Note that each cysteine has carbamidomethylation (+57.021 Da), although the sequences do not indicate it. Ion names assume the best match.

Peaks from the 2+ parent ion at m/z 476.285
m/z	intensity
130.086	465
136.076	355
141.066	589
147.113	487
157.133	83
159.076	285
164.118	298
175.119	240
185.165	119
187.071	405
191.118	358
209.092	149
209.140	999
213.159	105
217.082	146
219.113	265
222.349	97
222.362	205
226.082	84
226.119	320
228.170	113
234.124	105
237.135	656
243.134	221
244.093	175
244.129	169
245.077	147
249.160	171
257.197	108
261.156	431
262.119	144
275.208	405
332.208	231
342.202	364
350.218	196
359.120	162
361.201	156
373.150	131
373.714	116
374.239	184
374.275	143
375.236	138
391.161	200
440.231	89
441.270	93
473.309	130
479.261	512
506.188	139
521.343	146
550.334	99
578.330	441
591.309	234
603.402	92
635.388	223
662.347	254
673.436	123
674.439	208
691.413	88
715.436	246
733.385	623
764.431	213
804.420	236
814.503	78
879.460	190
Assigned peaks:
mz,ion
130.086,y1-NH3
147.113,y1
209.140,a2
237.135,b2
244.129,y2-NH3
261.156,y2
332.208,b3-H2O
342.202,int(VIE)
350.218,b3
374.239,y3
441.270,int(VIEV)
473.309,y4
479.261,b4
550.334,a5
578.330,b5
691.413,b6
715.436,y6
814.503,y7
Rank 1: HVIEVLNK (firm, 99%)
Elemental formula: C43H74N12O12; Theoretical neutral mass: 950.5549 Da; Protein match: 2-hydroxyacyl-CoA lyase (KK1_010833, A0A151TX24); Location: 320-327; Protein's organism: Cajanus cajan; Measured neutral mass: 950.555 Da; Residues the ladder does not order: none

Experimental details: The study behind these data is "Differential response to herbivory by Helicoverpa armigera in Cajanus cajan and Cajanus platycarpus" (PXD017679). Sample source (organism): Cajanus cajan. Recorded for this sample: material: leaf. The protein sample was treated with trypsin for digestion. The measurements were made on Q Exactive HF.